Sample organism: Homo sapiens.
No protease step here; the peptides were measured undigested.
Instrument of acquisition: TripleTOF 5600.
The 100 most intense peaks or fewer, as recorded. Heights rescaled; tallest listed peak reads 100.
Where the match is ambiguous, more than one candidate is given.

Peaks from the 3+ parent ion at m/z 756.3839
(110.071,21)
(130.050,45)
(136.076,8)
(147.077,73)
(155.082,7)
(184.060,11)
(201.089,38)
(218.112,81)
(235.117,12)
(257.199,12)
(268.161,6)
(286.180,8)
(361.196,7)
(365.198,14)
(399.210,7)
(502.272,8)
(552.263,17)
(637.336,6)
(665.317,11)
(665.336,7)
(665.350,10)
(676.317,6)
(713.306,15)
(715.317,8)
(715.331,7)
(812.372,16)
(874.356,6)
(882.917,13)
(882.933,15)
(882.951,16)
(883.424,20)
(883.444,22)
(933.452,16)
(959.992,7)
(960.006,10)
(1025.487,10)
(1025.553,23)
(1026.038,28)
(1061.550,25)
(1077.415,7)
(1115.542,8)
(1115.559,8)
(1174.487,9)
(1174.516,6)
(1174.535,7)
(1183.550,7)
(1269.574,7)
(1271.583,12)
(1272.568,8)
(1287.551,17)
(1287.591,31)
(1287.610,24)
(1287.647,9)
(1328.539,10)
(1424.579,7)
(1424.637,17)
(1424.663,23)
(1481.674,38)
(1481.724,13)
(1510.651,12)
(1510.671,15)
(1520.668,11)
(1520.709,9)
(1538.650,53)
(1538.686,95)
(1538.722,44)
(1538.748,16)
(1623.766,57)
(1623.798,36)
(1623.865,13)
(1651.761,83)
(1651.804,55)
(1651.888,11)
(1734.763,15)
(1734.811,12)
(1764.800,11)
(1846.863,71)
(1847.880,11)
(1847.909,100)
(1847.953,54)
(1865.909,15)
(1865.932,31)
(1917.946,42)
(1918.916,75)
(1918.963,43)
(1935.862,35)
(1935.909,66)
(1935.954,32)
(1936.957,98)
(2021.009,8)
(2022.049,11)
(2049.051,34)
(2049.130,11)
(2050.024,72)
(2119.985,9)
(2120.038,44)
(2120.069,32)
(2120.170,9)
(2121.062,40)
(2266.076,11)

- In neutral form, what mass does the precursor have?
  2266.130 Da, the result of (m/z minus 1.00728) times 3.

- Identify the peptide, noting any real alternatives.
  LPGPHYYTWGDHGGIITAIAQ - 0.99

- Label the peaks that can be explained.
  110.07,imm H
130.05,y1-NH3
136.08,imm Y
147.08,y1
155.08,int. PG
201.09,y2-NH3
218.11,y2
268.16,b3
502.27,b5
665.34,b6
715.32,int. PGPHYY
882.93,b16++
883.42,y16++
933.45,b17++
1115.54,b9
1269.57,b11-H2O
1287.59,b11
1424.64,b12
1481.67,b13
1520.67,b14-H2O
1538.69,b14
1623.77,a15
1651.76,b15
1847.91,b17-H2O
1865.91,b17
1918.92,b18-H2O
1936.96,b18
2050.02,b19

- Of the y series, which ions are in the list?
  y1, y2 and y16.